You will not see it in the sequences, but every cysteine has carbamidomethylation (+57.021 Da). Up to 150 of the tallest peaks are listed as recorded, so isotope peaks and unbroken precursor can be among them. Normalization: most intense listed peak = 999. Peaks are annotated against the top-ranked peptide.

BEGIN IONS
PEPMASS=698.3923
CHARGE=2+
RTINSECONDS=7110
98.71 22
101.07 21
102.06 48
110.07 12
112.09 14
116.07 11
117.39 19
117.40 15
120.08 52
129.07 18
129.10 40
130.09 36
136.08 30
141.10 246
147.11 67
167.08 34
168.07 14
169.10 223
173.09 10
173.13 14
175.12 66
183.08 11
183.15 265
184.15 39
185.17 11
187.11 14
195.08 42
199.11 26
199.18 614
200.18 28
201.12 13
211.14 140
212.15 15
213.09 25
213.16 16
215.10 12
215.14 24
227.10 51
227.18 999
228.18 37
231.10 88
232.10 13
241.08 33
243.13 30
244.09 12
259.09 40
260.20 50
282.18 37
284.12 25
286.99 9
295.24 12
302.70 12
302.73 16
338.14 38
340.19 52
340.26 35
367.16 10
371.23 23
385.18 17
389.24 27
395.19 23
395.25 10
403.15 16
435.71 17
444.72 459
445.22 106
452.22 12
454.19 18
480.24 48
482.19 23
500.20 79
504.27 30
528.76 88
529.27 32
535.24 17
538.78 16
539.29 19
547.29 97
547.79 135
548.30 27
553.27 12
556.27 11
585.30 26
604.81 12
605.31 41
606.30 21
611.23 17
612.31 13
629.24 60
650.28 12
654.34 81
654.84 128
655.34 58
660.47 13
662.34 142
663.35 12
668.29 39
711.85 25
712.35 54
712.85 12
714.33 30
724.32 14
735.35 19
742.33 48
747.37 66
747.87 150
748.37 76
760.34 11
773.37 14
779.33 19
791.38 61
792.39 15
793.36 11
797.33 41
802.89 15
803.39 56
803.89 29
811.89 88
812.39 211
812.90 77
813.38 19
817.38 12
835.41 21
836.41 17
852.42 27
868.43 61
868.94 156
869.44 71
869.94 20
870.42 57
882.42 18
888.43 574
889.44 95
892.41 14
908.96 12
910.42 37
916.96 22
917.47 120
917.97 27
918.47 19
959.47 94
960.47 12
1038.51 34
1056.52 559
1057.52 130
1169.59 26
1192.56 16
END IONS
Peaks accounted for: 147.11 y(1), 260.20 y(2), 389.24 y(3), 504.27 y(4), 605.31 y(5), 662.34 y(6), 791.38 y(7), 888.43 y(8), 444.72 y(8)(2+), 959.47 y(9), 480.24 y(9)(2+), 1056.52 y(10), 528.76 y(10)(2+), 1169.59 y(11), 585.30 y(11)(2+), 227.18 b(2), 340.26 b(3), 129.10 y(1)-H2O, 130.09 y(1)-NH3, 371.23 y(3)-H2O, 773.37 y(7)-H2O, 870.42 y(8)-H2O, 435.71 y(8)-H2O(2+), 1038.51 y(10)-H2O, 199.18 a(2), 141.10 internal-PA-CO, 169.10 internal-PA, 183.15 internal-IP-CO, 199.11 internal-PE-CO, 211.14 internal-IP, 215.14 internal-EL-CO, 227.10 internal-PE, 243.13 internal-EL, 282.18 internal-IPA, 284.12 internal-PEG, 385.18 internal-PEGT, 395.19 internal-PAPE, 403.15 internal-EGTD, 500.20 internal-PEGTD, 629.24 internal-PEGTDE, 102.06 E immonium, 184.15 internal-IP-CO M+1, 200.18 a(2) M+1, 212.15 internal-IP M+1, 228.18 b(2) M+1, 445.22 y(8)(2+) M+1, 529.27 y(10)(2+) M+1, 889.44 y(8) M+1, 960.47 y(9) M+1, 1057.52 y(10) M+1
Proposed peptide: LLIPAPEGTDELK
Match confidence: 99%
Mods: none | Chemical formula: C63H106N14O21 | Monoisotopic mass: 1394.7657 Da | Matched intensity: 64% | Backbone bonds with an ion: 11 of 12 | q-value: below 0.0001 | Protein's organism: Caenorhabditis elegans | Precursor neutral mass: 1394.770 Da | Stretches of unproven order: none

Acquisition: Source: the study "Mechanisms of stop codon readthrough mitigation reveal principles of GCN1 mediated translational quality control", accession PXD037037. The study's record names Caenorhabditis elegans and Homo sapiens. The enzyme used for digestion was trypsin. Mass spectrometer: Q Exactive HF. Fragmentation method: HCD.